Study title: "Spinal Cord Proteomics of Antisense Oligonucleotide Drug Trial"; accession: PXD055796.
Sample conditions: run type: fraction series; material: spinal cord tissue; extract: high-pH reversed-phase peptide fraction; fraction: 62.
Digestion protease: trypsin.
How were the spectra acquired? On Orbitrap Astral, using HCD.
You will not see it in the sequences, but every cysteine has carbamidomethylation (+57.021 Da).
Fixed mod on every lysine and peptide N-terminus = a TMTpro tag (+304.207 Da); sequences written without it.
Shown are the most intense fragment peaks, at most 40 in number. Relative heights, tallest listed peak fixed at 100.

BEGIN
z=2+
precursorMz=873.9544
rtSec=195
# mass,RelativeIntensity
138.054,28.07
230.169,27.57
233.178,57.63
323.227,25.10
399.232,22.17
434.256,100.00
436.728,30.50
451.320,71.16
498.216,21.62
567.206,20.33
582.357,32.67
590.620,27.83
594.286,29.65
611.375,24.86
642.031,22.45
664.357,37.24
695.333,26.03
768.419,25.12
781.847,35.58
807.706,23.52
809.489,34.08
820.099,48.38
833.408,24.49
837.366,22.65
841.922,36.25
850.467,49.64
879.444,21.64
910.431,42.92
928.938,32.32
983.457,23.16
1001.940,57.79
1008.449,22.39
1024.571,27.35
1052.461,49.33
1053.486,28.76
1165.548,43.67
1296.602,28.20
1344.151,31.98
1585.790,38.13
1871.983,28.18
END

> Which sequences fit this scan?
ECENTNIMK
Posterior probability: 99%

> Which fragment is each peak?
{"434.256": "b1", "451.320": "y1", "582.357": "y2", "594.286": "b2", "695.333": "a3", "809.489": "y4", "837.366": "b4", "1024.571": "y6", "1052.461": "b6", "1165.548": "b7", "1296.602": "b8"}

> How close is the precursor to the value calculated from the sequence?
The expected m/z is 873.9541, making the error +0.3 ppm.

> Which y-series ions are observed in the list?
y1, y2, y4 and y6.